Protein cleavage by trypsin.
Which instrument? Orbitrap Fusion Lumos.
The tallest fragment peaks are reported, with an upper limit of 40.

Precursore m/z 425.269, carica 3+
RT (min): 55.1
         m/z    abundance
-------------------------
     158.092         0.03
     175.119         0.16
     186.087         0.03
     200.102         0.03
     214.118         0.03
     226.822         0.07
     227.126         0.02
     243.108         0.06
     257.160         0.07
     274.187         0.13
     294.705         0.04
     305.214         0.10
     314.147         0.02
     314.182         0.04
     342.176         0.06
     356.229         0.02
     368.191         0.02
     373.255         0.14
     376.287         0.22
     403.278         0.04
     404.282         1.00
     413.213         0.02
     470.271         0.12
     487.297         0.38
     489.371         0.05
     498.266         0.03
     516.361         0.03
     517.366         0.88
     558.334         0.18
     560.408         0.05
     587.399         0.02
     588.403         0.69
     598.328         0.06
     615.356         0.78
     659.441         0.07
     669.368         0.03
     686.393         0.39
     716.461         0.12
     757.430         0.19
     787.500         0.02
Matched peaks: 175.119: y1 +R | 274.187: y2 +V | 373.255: y3 +V | 487.297: y4 +N | 558.334: y5 +A | 615.356: y6 +G | 686.393: y7 +A | 757.430: y8 +A | 404.282: b1 +(+304.21)-V | 517.366: b2 +I | 588.403: b3 +A | 659.441: b4 +A | 716.461: b5 +G | 787.500: b6 +A | 158.092: y1-NH3 | 257.160: y2-NH3 | 356.229: y3-NH3 | 470.271: y4-NH3 | 598.328: y6-NH3 | 669.368: y7-NH3 | 376.287: a1 | 489.371: a2 | 560.408: a3 | 186.087: int AN | 200.102: int AAG | 214.118: int NV | 243.108: int GAN | 314.147: int AGAN | 342.176: int GANV | 305.214: cleaved tag
Best candidate: (+304.21)-VIAAGANVVR (prob. 0.99)
Modifications: a TMTpro tag on the N-terminus
Calculated mass: 1272.7839 Da
Intensity explained: 95%
Backbone bonds with an ion: 9 of 9
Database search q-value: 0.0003
Order not shown by the fragments: none